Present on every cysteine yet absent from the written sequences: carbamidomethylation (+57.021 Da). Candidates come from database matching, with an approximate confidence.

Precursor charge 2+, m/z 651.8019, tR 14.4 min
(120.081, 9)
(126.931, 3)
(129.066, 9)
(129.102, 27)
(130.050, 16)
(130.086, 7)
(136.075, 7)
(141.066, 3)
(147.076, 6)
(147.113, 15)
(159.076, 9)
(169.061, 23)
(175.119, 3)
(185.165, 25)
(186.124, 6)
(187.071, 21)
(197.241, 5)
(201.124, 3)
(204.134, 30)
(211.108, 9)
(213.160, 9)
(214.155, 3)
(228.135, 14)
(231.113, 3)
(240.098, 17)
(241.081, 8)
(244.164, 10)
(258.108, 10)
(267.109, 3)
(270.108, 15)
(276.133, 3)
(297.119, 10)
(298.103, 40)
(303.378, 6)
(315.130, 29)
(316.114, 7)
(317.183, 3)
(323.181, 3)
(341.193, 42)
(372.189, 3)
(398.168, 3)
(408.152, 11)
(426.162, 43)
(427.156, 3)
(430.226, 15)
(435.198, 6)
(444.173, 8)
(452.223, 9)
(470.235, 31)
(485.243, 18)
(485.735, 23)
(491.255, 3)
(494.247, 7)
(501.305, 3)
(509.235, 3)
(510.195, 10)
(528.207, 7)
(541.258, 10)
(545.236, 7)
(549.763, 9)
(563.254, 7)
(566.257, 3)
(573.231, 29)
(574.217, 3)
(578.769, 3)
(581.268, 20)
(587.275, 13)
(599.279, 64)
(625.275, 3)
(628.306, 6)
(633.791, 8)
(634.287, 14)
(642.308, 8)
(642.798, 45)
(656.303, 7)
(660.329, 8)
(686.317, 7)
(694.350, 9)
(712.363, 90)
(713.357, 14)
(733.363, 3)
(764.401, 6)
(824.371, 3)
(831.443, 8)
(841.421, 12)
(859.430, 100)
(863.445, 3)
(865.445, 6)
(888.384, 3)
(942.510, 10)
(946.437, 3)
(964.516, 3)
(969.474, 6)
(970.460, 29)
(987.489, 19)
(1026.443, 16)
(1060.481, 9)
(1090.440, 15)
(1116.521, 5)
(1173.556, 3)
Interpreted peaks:
* 120.081 = immonium F
* 129.102 = y1-H2O
* 130.086 = y1-NH3
* 147.113 = y1
* 159.076 = a2
* 169.061 = b2-H2O
* 186.124 = y2-H2O
* 187.071 = b2
* 204.134 = y2
* 240.098 = int. EQ-H2O
* 258.108 = int. EQ
* 267.109 = int. EH
* 276.133 = int. QF
* 297.119 = int. GEQ-H2O
* 298.103 = b3-H2O
* 315.130 = int. GEQ
* 316.114 = b3
* 323.181 = y3-H2O
* 341.193 = y3
* 426.162 = b4-H2O
* 444.173 = b4
* 452.223 = y4-H2O
* 470.235 = y4
* 485.243 = y8-H2O++
* 485.735 = y8-NH3++
* 494.247 = y8++
* 509.235 = int. LEEH
* 549.763 = y9-H2O++
* 573.231 = b5-H2O
* 574.217 = b5-NH3
* 578.769 = y10-NH3++
* 581.268 = y5-H2O
* 587.275 = y10++
* 599.279 = y5
* 642.798 = prec-H2O++
* 686.317 = b6-H2O
* 694.350 = y6-H2O
* 712.363 = y6
* 841.421 = y7-H2O
* 859.430 = y7
* 969.474 = y8-H2O
* 970.460 = y8-NH3
* 987.489 = y8
* 1116.521 = y9
* 1173.556 = y10
Candidate peptides:
* EGEQFLEEHGK (prob. 99%)
Mods: none
Formula: C56H83N15O21
Mass error: +0.3 ppm
Cleavages seen: 10 of 10
Protein: Uncharacterized protein (AWC38_SpisGene11388, A0A2B4S690)
Residues: 20-30
Species: Stylophora pistillata
Measured neutral mass: 1301.589 Da

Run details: Material from Stylophora pistillata was analysed. Sample details: material: whole body tissue; treatment: seawater pCO2 ~940 ppm; time: 62 days; medium: seawater at 28 C; method: Q Exactive HF, label-free. Digestion of the proteins employed trypsin. The technique used to fragment the peptides was HCD.